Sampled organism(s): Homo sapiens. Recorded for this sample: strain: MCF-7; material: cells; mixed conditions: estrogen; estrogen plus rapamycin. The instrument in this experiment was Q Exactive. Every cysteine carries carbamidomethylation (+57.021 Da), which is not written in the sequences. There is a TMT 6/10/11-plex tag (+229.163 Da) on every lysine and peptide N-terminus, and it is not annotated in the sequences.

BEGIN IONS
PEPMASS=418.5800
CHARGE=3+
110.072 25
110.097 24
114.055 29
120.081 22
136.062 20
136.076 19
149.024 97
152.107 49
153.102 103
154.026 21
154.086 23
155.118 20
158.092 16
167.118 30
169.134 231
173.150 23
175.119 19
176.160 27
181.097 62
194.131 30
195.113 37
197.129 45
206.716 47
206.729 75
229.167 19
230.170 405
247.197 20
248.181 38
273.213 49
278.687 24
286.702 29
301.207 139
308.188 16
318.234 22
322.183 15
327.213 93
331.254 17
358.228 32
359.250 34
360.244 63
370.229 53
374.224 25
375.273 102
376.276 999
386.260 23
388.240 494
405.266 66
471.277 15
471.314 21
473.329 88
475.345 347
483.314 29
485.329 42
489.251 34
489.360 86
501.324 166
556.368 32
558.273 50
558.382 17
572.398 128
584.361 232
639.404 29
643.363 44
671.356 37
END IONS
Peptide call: ASLT(ph)PVK (confidence 0.75); alternatively ASIT(ph)PVK (confidence 0.25)
Observed mass: 1252.718 Da
Ion assignments (best match): 169.134 internal-PV-CO, 197.129 internal-PV, 230.170 cleaved tag, 273.213 a1, 286.702 y3 2+, 301.207 b1, 359.250 y1-NH3, 360.244 a2, 370.229 b2-H2O, 376.276 y1, 388.240 b2, 473.329 a3, 475.345 y2, 483.314 b3-H2O, 501.324 b3, 572.398 y3, 584.361 b4-H3PO4